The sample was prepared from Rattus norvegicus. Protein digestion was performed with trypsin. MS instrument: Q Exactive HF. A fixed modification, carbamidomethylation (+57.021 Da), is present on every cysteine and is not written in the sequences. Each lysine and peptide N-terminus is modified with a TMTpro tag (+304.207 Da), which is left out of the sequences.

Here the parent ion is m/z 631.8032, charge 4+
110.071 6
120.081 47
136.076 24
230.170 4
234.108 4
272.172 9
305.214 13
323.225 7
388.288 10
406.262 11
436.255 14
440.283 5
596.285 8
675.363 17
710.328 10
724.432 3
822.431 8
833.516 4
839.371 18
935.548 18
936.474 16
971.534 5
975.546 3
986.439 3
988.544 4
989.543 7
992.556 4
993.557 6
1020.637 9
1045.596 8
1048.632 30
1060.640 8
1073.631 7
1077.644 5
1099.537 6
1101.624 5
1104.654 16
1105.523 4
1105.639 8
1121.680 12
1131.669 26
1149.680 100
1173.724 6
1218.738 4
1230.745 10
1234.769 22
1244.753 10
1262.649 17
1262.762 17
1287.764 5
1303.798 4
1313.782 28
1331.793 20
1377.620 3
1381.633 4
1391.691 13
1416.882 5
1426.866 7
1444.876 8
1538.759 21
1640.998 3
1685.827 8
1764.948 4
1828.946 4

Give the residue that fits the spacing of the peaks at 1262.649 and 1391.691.
The residue matching the gap of 129.042 is glutamate (E), residue mass 129.043.

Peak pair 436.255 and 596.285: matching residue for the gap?
Measured gap 160.030 versus residue mass 160.031: a match to cysteine (C) with carbamidomethylation.

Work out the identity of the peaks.
120.081: Imm-F; 272.172: y2+; 305.214: intact tag; 436.255: b1+; 596.285: b2+; 710.328: b3+; 833.516: y4+; 839.371: b4+; 986.439: b5+; 1045.596: y6+; 1262.649: y8+; 1391.691: y9+; 1538.759: y10+; 1685.827: y11+

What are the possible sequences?
MCNEFFEGCPDKEPR
Probability: 0.99

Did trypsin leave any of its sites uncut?
n = 1; after K12.

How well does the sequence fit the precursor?
From the calculated m/z, 631.8033, an error of -0.2 ppm follows.

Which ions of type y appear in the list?
y2, y4, y6, y8, y9, y10 and y11.

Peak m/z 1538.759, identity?
m/z 1538.759, ion y10+, the last 10 residues (FEGCPDKEPR), charge 1+.